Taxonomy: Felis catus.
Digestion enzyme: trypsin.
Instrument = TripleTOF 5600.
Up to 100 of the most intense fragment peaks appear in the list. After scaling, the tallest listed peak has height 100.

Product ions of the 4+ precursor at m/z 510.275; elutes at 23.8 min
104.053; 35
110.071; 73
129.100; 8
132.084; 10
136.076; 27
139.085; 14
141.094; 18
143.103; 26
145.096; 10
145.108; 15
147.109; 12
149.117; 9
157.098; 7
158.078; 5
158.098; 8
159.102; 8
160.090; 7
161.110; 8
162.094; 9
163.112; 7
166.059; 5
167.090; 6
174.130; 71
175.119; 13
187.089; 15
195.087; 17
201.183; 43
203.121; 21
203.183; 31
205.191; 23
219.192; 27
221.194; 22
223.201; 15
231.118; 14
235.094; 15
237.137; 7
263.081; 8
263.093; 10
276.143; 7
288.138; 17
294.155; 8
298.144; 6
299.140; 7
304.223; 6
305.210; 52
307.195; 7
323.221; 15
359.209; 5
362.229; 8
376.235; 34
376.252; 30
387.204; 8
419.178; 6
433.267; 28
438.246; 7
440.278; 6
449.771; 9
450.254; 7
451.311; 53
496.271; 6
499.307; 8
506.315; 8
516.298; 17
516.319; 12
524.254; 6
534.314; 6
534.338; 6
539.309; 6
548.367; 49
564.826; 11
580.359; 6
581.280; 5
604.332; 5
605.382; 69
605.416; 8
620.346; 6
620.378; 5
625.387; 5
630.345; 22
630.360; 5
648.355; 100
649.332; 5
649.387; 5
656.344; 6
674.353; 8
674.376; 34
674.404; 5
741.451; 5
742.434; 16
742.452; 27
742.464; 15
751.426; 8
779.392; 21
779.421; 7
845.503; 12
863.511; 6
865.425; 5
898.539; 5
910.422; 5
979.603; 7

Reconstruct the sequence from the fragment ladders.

Precursor m/z 510.275, charge 4+, neutral mass 2037.071 Da.

y-ion ladder, read starting at the C-terminus, from H2O plus a proton (19.018):
y1 451.311: +432.293 = K(+304.21)
y2 548.367: +97.056 = P
y3 605.382: +57.015 = G
y4 742.452: +137.070 = H
y(n) 898.539: +156.087 = a gap that fits R, or G + V (order open)
Difference between MH+ and the last y ion: 1139.54 = unidentified residues

Start at 1.007 (a proton) and follow the b series from the N-terminus:
b1 376.252: +375.245 = A with the terminal +304.21
b2 433.267: +57.015 = G
b3 534.314: +101.047 = T
b4 648.355: +114.041 = N
b5 779.392: +131.037 = M
b6 910.422: +131.030 = M

b 910.422 plus y 898.539 differs from the neutral mass plus two protons by 230.12 = a gap that fits M + V (order open)

The steps fix (itraq8)-AGTNMM{230.12}{156.087}HGPK(itraq8), where a mass stands for residues that they leave open.

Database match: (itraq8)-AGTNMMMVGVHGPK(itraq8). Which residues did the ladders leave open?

230.12: MV, 230.109 by calculation
156.087: GV, 156.090 by calculation
Total: 2037.078 Da calculated, 2037.071 Da from the precursor.

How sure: secure
Explained peaks:
immonium M: 104.05
immonium H: 110.07
int MVG: 288.14
int GVH: 294.16
cleaved tag: 305.21
b1: 376.25
int MVGV: 387.20
int MMVG: 419.18
b2: 433.27
y6²⁺: 449.77
y1: 451.31
y7²⁺: 499.31
a3: 506.32
b3-H2O: 516.30
b3: 534.31
y2: 548.37
y8²⁺: 564.83
y3: 605.38
y9²⁺: 630.35
b4: 648.36
y4: 742.45
b5: 779.39
y6: 898.54
b6: 910.42